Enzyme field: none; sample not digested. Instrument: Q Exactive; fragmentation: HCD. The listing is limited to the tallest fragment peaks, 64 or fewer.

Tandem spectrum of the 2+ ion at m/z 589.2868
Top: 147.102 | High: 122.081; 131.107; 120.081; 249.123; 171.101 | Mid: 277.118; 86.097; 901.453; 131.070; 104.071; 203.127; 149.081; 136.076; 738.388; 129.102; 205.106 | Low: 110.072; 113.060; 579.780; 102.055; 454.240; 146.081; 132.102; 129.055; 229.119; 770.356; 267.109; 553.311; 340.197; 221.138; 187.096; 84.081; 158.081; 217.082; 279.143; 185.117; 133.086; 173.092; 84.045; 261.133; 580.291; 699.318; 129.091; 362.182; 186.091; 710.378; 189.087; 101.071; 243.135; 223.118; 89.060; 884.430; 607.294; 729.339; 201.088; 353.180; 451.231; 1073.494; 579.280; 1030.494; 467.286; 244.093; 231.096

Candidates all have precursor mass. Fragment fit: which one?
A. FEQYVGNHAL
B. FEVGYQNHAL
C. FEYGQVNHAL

Selected: C, FEYGQVNHAL. Matched fragment ions of the b and y series: 7 for A, 7 for B and 9 for C.

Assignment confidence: 99%
Annotated peaks: immonium E-H2O 84.05, immonium L/I 86.10, immonium Q 101.07, immonium E 102.06, immonium H 110.07, immonium F 120.08, y1 132.10, immonium Y 136.08, a2 249.12, b2 277.12, y3 340.20, y8++ 451.23, y4 454.24, y5 553.31, y7 738.39, y8-NH3 884.43, y8 901.45, y9 1030.49